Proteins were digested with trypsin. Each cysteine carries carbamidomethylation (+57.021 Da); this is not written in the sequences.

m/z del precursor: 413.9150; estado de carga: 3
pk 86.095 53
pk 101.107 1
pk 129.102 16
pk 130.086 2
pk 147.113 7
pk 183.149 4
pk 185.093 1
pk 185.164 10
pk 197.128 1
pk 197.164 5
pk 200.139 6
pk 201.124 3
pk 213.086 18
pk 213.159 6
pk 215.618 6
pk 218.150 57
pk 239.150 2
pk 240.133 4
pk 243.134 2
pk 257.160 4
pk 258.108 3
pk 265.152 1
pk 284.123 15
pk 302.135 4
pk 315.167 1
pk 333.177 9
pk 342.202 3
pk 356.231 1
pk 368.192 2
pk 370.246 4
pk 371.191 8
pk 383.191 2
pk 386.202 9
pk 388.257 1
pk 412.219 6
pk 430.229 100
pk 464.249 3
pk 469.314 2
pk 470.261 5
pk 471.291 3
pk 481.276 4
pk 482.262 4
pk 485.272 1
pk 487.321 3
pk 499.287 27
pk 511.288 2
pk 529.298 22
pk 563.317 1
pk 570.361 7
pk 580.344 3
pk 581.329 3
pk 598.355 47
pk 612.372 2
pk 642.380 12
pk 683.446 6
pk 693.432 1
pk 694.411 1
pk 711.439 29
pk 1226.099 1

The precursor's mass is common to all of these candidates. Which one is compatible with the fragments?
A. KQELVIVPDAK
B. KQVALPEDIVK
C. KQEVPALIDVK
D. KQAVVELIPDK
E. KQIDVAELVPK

Option: A; peptide: KQELVIVPDAK.

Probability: 0.99
Fragment matches:
| m/z | ion |
|---|---|
| 86.10 | imm L/I |
| 101.11 | a1 |
| 129.10 | y1-H2O |
| 130.09 | y1-NH3 |
| 147.11 | y1 |
| 185.09 | b3-NH3^2 |
| 185.16 | internal LV-CO |
| 197.13 | internal VP |
| 200.14 | y2-H2O |
| 201.12 | y2-NH3 |
| 213.09 | internal PD |
| 213.16 | internal LV |
| 215.62 | y4^2 |
| 218.15 | y2 |
| 239.15 | b2-H2O |
| 240.13 | b2-NH3 |
| 243.13 | internal EL |
| 257.16 | b2 |
| 258.11 | internal QE |
| 265.15 | y5^2 |
| 284.12 | internal PDA |
| 315.17 | y3-H2O |
| 333.18 | y3 |
| 342.20 | internal ELV |
| 368.19 | b3-H2O |
| 371.19 | internal QEL |
| 383.19 | internal VPDA |
| 386.20 | b3 |
| 412.22 | y4-H2O |
| 430.23 | y4 |
| 470.26 | internal QELV |
| 471.29 | a4 |
| 481.28 | b4-H2O |
| 482.26 | b4-NH3 |
| 499.29 | b4 |
| 511.29 | y5-H2O |
| 529.30 | y5 |
| 570.36 | a5 |
| 580.34 | b5-H2O |
| 581.33 | b5-NH3 |
| 598.36 | b5 |
| 642.38 | y6 |
| 683.45 | a6 |
| 693.43 | b6-H2O |
| 694.41 | b6-NH3 |
| 711.44 | b6 |